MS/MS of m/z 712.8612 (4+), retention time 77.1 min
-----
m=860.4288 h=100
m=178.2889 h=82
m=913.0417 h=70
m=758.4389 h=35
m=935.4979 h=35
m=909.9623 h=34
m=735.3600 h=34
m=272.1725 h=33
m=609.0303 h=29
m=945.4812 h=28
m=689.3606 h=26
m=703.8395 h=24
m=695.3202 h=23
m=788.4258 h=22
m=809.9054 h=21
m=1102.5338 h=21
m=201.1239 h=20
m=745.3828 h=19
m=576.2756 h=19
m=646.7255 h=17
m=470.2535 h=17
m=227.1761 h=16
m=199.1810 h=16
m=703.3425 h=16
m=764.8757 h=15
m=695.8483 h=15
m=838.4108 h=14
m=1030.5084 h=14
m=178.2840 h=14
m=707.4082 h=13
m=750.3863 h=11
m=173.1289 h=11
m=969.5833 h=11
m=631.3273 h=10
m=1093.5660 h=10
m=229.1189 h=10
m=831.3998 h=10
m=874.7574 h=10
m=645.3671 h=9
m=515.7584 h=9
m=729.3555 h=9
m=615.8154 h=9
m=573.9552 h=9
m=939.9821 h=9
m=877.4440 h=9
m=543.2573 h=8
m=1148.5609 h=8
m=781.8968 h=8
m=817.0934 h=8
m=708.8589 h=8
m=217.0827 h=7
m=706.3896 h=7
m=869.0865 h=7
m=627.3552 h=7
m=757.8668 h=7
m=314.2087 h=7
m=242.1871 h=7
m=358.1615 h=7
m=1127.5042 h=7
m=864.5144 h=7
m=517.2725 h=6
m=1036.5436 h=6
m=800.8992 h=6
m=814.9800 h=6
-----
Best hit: ILLSSMPGC(cam)AVTEVEIDGVLHEYSTK
Reliability: very likely
Other contenders: none
Modified residues: carbamidomethylation on C9 | Theoretical neutral mass: 2847.4034 Da | Precursor mass error: +4.3 ppm | Share of listed intensity explained: 37% | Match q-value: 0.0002 | Protein match: DNA-directed RNA polymerase subunit alpha (rpoA, P0A7Z6) | Position in protein: 46-71 | Taxon: Escherichia coli | Neutral mass: 2847.416 Da | Residues whose order the peaks leave open: L3-M6, P7-C9, G18-V19, L20-K26
Explained peaks: 877.4440 [y7], 517.2725 [y9 2+], 1148.5609 [y10], 631.3273 [y11 2+], 695.8483 [y12 2+], 745.3828 [y13 2+], 809.9054 [y14 2+], 860.4288 [y15 2+], 573.9552 [y15 3+], 909.9623 [y16 2+], 945.4812 [y17 2+], 1102.5338 [y20 2+], 735.3600 [y20 3+], 874.7574 [y24 3+], 227.1761 [b2], 645.3671 [b6], 1030.5084 [b10], 800.8992 [y14-H2O 2+], 627.3552 [b6-H2O], 199.1810 [a2], 314.2087 [int LLS], 358.1615 [int EVE], 543.2573 [int LHEY]

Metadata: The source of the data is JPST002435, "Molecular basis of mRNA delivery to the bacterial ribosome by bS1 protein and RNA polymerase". The biological material was derived from Escherichia coli. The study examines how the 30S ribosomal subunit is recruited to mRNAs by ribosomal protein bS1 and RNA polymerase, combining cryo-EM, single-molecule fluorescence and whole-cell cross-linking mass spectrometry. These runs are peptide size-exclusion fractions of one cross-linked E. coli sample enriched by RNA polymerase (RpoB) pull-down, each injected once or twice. Recorded for this sample: fraction: peptide SEC fraction 7. The digest was prepared with trypsin. The fragmentation method was HCD, and the measurements were made on Orbitrap Fusion Lumos.